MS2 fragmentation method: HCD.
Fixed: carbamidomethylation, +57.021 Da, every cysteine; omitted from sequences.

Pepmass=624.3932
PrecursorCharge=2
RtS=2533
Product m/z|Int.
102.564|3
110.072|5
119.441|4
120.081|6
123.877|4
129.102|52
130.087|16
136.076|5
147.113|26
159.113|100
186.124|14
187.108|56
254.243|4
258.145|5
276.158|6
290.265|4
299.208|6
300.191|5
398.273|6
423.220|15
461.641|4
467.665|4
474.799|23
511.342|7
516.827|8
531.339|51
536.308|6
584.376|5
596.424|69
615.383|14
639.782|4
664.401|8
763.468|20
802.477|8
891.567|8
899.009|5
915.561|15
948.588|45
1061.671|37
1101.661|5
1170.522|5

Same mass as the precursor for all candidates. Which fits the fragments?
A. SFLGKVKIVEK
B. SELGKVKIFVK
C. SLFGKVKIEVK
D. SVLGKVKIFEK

The answer is D.

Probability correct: 99%
Fragment matches: 120.081 is F immonium, 129.102 is y1-H2O, 130.087 is y1-NH3, 147.113 is y1, 159.113 is a2, 186.124 is int. GK, 187.108 is b2, 258.145 is y2-H2O, 276.158 is y2, 299.208 is int. LGK, 300.191 is b3, 398.273 is int. VLGK, 423.220 is y3, 474.799 is y8^2, 531.339 is y9^2, 536.308 is y4, 584.376 is b6, 615.383 is p-H2O^2, 664.401 is y5, 763.468 is y6, 891.567 is y7, 948.588 is y8, 1061.671 is y9, 1101.661 is b10